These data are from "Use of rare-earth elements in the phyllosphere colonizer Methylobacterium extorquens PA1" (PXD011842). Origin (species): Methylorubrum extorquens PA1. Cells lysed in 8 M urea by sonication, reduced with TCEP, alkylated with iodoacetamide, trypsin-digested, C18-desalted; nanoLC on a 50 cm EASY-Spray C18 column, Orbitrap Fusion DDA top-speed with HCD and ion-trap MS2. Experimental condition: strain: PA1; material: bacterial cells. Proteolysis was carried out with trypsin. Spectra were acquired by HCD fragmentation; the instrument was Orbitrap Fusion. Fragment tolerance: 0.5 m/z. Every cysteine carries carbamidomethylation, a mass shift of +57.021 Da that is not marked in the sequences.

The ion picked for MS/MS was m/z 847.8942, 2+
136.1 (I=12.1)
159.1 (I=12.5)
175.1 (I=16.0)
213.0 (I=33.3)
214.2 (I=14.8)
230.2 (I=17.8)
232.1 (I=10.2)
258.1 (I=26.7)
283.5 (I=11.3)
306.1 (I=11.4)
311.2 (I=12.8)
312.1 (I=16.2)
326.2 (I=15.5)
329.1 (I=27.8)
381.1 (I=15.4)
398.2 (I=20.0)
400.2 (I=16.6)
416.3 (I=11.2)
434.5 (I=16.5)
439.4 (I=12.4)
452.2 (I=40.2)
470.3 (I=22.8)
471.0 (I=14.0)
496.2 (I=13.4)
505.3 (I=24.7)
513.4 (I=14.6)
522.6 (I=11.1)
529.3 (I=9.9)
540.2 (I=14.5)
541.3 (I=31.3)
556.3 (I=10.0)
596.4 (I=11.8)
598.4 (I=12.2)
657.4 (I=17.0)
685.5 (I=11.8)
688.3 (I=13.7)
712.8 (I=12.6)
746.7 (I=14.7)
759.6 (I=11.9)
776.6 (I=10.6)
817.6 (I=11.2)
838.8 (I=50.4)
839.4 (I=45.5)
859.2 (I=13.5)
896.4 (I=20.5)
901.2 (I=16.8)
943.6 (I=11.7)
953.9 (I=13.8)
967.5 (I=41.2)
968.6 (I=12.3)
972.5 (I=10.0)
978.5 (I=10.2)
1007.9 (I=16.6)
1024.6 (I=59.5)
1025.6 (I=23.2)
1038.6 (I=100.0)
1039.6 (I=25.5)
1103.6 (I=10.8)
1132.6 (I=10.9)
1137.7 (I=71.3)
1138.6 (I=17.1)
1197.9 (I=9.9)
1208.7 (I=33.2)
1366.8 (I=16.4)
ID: QEASAAVAAEDFAGAMR, 0.99
PTMs: none
Chemical formula: C70H111N21O26S
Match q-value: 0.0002
From protein: Glycine--tRNA ligase beta subunit (glyS, B7KUK7)
Position in protein: 629-645
Organism: Methylorubrum extorquens
Residues the ladder does not order: Q1-E2, E10-F12, G14-A15
Peak assignments:
175.1: y1
230.2: a2
258.1: b2
306.1: y2
311.2: b3-H2O
312.1: b3-NH3
329.1: b3
398.2: b4-H2O
416.3: b4
434.5: y4
470.3: b5-NH3
505.3: y5
540.2: b6-H2O
541.3: b6-NH3
657.4: b7
838.8: prec-H2O^2+
896.4: y8
967.5: y9
968.6: y9 isotope
1038.6: y10
1039.6: y10 isotope
1137.7: y11
1138.6: y11 isotope
1208.7: y12
1366.8: y14